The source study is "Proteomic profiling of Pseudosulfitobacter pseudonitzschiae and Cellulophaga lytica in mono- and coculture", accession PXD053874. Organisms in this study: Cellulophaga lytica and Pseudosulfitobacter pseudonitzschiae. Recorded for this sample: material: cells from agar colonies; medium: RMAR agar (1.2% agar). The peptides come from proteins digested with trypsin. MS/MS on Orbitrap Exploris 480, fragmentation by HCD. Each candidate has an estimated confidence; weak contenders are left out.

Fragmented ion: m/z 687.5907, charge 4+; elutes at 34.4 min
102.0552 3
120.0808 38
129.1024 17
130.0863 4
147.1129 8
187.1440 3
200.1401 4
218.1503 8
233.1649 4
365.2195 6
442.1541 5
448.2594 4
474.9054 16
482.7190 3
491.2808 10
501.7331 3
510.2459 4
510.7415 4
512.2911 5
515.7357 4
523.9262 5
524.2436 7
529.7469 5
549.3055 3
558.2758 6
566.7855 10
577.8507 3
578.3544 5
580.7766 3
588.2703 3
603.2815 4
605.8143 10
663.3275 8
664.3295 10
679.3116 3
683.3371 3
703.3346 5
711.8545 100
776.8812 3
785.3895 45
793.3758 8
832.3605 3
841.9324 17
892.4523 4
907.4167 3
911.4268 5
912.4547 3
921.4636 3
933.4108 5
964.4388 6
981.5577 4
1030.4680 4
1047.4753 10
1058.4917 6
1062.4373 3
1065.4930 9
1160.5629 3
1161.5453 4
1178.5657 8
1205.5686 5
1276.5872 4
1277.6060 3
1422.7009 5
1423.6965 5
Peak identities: 147.11 [y1], 218.15 [y2], 365.22 [y3], 512.29 [y4], 981.56 [y8], 491.28 [y8^2+], 605.81 [y10^2+], 474.91 [y12^3+], 785.39 [y13^2+], 523.93 [y13^3+], 841.93 [y14^2+], 892.45 [y15^2+], 200.14 [b2], 448.26 [b4], 549.31 [b5], 664.33 [b6], 793.38 [b7], 907.42 [b8], 964.44 [b9], 482.72 [b9^2+], 1065.49 [b10], 1178.57 [b11], 663.33 [b12^2+], 1422.70 [b13], 711.85 [b13^2+], 129.10 [y1-H2O], 130.09 [y1-NH3], 776.88 [y13-NH3^2+], 912.45 [y16-NH3^2+], 1047.48 [b10-H2O], 524.24 [b10-H2O^2+], 1160.56 [b11-H2O], 1161.55 [b11-NH3], 580.78 [b11-H2O^2+], 703.33 [b13-NH3^2+], 683.34 [parent-NH3^4+], 102.06 [immonium E], 120.08 [immonium F], 1423.70 [b13 isotope]
Peptide matches:
1. KATFTDENGTLFPDNDERAIFFAK [confident]
Mods: none
Molecular formula: C124H183N31O40
Theoretical neutral mass: 2746.3239 Da
Error: +3.6 ppm
Intensity explained: 79%
Cleavages seen: 17 of 23
Protein match: starch synthase (Celly_1050, F0RES4)
Protein positions: 103-126
Species: Cellulophaga lytica
Precursor neutral mass: 2746.334 Da